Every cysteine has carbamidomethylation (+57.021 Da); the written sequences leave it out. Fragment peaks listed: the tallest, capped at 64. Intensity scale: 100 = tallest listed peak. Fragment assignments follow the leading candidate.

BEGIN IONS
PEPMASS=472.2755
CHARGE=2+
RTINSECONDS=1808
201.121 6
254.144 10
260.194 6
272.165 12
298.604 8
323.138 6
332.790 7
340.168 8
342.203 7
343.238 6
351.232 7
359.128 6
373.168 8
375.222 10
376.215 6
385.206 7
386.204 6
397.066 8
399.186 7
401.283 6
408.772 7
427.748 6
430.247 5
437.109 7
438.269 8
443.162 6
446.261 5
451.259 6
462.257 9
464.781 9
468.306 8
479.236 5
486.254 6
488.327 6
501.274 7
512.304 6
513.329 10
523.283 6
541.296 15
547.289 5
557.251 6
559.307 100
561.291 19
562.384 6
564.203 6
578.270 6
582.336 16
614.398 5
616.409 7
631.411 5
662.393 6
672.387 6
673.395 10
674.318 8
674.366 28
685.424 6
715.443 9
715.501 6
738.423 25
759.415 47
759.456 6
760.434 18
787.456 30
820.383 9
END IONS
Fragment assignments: 375.222 y3 +VEK | 462.257 y4 +S | 559.307 y5 +P | 672.387 y6 +L | 759.415 y7 +S | 272.165 b3 +ALS | 541.296 y5-H2O | 427.748 y8-H2O++ | 385.206 internal SLPS
Best hit: ALSLPSVEK
Confidence: very strong, 99%
Other candidates: none
Mods: none
Elemental formula: C42H74N10O14
Calculated monoisotopic mass: 942.5386 Da
Precursor mass error: -2.3 ppm
Bond coverage: 5 of 8
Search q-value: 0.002
Protein: Pyruvate dehydrogenase E1 component subunit beta (CCNA_01800, A0A0H3C950)
Organism: Caulobacter vibrioides
Measured neutral mass: 942.536 Da
Cleavage: one end was not made by the enzyme
Residues whose order the peaks leave open: A1-L2, V7-K9

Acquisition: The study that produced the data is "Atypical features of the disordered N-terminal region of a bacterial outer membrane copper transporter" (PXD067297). Sampled organism(s): Caulobacter vibrioides NA1000. Sample conditions: strain: NA1000; medium: PYE. enzyme=trypsin. Measured on timsTOF Pro.